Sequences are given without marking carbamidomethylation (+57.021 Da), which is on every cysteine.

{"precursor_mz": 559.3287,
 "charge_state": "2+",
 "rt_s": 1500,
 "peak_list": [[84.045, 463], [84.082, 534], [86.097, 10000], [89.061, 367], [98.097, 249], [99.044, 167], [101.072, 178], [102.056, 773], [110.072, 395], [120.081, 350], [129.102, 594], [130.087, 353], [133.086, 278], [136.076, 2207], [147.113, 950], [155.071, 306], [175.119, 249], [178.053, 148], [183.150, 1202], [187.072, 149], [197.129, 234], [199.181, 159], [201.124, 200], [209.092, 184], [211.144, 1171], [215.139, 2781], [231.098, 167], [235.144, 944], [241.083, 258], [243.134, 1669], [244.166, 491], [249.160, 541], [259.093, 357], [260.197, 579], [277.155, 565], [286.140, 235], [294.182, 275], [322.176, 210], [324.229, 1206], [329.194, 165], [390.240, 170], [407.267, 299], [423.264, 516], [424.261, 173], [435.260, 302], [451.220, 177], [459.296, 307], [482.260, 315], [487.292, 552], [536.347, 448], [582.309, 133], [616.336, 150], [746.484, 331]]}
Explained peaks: imm(E-H2O) = 84.045, imm(K-NH3) = 84.082, imm(L/I) = 86.097, imm(E) = 102.056, y1-H2O = 129.102, y1-NH3 = 130.087, imm(Y) = 136.076, y1 = 147.113, int PI-CO = 183.150, int PI = 211.144, a2 = 215.139, int EE-CO = 231.098, int EE-H2O = 241.083, b2 = 243.134, int LY-CO = 249.160, int EE = 259.093, y2 = 260.197, int LY = 277.155, int PIL = 324.229, int ILY = 390.240, y3 = 423.264, b4-H2O = 451.220, int PILY = 487.292, y4 = 536.347, b5 = 582.309, y6 = 746.484
First choice: IEEPILYIK [99%]
Elemental formula: C54H88N10O15
Monoisotopic mass: 1116.6431 Da
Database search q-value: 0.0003
Precursor neutral mass: 1116.643 Da

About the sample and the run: The sample is from Glycine max. Sample conditions: strain: Williams 82; material: stem; genotype: GmIFS2-YFP transgenic; treatment: Sclerotinia sclerotiorum infection; extract: anti-GFP co-immunoprecipitation. Enzyme used for proteolysis: trypsin. For these measurements the instrument was Q Exactive.